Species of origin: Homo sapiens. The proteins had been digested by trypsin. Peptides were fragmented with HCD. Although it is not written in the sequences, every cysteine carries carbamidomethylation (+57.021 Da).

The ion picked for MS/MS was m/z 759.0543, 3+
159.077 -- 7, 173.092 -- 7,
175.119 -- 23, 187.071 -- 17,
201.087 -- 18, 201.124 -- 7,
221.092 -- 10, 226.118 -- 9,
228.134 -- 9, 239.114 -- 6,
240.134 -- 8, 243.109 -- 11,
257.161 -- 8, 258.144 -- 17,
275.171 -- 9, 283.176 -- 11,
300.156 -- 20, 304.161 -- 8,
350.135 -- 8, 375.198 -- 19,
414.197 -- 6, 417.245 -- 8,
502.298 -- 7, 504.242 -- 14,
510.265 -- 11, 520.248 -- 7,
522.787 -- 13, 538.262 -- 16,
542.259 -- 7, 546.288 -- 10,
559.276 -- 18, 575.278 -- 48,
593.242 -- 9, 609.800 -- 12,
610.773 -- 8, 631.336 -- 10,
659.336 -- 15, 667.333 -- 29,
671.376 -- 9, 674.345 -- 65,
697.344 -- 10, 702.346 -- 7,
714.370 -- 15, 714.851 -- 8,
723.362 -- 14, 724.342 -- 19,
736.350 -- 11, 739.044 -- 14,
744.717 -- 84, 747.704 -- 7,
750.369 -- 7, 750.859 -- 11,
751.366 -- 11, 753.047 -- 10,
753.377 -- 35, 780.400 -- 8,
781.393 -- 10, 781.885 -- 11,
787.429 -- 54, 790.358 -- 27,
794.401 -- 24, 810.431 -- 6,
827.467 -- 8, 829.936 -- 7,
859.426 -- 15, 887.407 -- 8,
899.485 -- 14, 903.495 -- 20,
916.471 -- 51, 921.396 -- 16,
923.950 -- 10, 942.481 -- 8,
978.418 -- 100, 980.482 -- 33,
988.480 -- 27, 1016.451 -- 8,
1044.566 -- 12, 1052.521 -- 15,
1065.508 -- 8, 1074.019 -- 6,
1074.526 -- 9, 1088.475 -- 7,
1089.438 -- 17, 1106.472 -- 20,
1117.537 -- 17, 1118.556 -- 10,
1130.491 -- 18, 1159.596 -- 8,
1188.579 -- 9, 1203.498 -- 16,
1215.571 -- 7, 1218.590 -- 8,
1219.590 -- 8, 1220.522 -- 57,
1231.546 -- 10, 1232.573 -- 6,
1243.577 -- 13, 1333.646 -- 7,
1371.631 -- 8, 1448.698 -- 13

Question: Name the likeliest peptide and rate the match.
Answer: (carb)-KKEEGVIDSSDKEIVAEAER
Match confidence: 99%

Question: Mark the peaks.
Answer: y1 175.12 | b2-NH3 283.18 | internal-VAE 300.16 | y2 304.16 | y3 375.20 | y4 504.24 | y9 2+ 522.79 | y5 575.28 | y12 2+ 667.33 | y6 674.35 | b6-NH3 697.34 | b6 714.37 | b13-NH3 2+ 736.35 | parent-H2O 3+ 753.05 | parent-NH3 3+ 753.38 | y14 2+ 781.39 | y7 787.43 | b7-NH3 810.43 | b7 827.47 | y16 2+ 859.43 | y8 916.47 | y17 2+ 923.95 | b8 942.48 | y18 2+ 988.48 | y9 1044.57 | y19 2+ 1052.52 | y10 1159.60 | y12 1333.65 | y13 1448.70

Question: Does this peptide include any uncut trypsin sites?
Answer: It contains 3, located after K1, K2 and K12.

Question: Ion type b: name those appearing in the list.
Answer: b6, b7 and b8.

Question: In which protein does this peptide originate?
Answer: Eukaryotic translation initiation factor 5 (EIF5, P55010), residues 250 to 269.

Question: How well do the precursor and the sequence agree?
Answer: Error in ppm: +3.1 (calculated m/z 759.0519).